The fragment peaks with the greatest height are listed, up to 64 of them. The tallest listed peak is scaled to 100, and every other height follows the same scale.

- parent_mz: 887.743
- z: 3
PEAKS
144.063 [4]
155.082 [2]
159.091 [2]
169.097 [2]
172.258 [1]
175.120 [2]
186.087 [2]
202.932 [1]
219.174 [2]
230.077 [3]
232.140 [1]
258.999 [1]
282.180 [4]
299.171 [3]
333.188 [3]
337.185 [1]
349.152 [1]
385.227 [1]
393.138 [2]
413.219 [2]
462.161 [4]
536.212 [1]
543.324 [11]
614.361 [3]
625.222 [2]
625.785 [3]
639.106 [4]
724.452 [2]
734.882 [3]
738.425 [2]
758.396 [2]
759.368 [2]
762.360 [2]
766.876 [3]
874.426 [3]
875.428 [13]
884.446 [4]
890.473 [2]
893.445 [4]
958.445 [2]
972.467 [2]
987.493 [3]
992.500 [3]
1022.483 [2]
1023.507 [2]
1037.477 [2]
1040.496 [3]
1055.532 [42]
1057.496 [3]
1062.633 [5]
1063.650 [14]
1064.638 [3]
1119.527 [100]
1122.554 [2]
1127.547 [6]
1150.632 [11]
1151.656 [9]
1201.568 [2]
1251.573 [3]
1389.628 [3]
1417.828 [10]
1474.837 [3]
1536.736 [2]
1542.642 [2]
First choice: NDYSYWLSTPALMPM(ox)NM(ox)APITGR
ID confidence: very strong, 99%
Formula: C117H177N29O36S3
Calculated monoisotopic mass: 2660.2073 Da
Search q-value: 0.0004
Protein: Collagen alpha-3(IV) chain (COL4A3, Q01955)
Residues: 1517-1539
Measured neutral mass: 2660.207 Da
Order not shown by the fragments: N1-D2, S4-L12, M15-M17, P19-I20
Peaks accounted for: 159.091 [immonium W] | 169.097 [PA internal] | 175.120 [y1] | 230.077 [b2] | 232.140 [y2] | 282.180 [PAL internal] | 299.171 [y6-NH3++] | 333.188 [y3] | 393.138 [b3] | 413.219 [PALM internal] | 462.161 [b4-H2O] | 543.324 [y5] | 614.361 [y6] | 625.222 [b5-H2O] | 625.785 [y11++] | 1022.483 [y9] | 1055.532 [y10-CH4SO] | 1119.527 [y10]

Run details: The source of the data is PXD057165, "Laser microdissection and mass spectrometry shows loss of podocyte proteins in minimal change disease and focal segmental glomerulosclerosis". The sample comes from Homo sapiens. Sample conditions: material: kidney glomeruli (laser-microdissected, FFPE biopsy); clinical group: primary focal segmental glomerulosclerosis. The protein sample was treated with trypsin for digestion. Instrument = Q Exactive.